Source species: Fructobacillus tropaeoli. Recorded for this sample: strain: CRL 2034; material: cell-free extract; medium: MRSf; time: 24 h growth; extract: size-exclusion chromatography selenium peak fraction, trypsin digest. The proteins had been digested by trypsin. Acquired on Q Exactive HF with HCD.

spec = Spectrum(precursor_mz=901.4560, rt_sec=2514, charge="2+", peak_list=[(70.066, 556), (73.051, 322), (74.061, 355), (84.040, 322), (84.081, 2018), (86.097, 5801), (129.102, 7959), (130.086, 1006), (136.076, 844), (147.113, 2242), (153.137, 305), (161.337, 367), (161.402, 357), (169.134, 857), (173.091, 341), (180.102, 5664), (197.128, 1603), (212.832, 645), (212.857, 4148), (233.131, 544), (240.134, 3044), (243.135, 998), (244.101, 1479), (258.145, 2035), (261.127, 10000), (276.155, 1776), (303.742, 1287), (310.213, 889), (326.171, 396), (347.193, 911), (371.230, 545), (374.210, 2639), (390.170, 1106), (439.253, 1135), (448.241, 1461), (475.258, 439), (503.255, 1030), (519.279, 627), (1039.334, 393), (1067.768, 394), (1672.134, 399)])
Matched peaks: 261.127 b2; 129.102 y1-H2O; 86.097 immonium L/I; 374.210 b3; 147.113 y1; 258.145 y2-H2O; 84.081 immonium K-NH3; 276.155 y2; 197.128 b2-CH4SO; 448.241 y4; 439.253 b4-CH4SO; 390.170 internal M[Oxidation]IE; 503.255 b4; 130.086 y1-NH3; 243.135 internal IE; 347.193 y3; 310.213 b3-CH4SO; 136.076 immonium Y; 519.279 y5; 70.066 immonium P; 371.230 internal IEK; 233.131 a2; 475.258 a4; 74.061 immonium T; 173.091 internal AT
Proposed peptides: {"IM[Oxidation]IEKPFGTSYATAEK": "99%"}
Formula: C81H128N18O26S
Calculated mass: 1800.8968 Da
Error: +0.4 ppm
Matched intensity: 71%
Cleavages seen: 8 of 15
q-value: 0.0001
From protein: Glucose-6-phosphate 1-dehydrogenase (zwf, A0ABN9YYD4)
Location: 144-159
Protein's organism: Fructobacillus tropaeoli
Residues whose order the peaks leave open: I1-M2, K5-Y11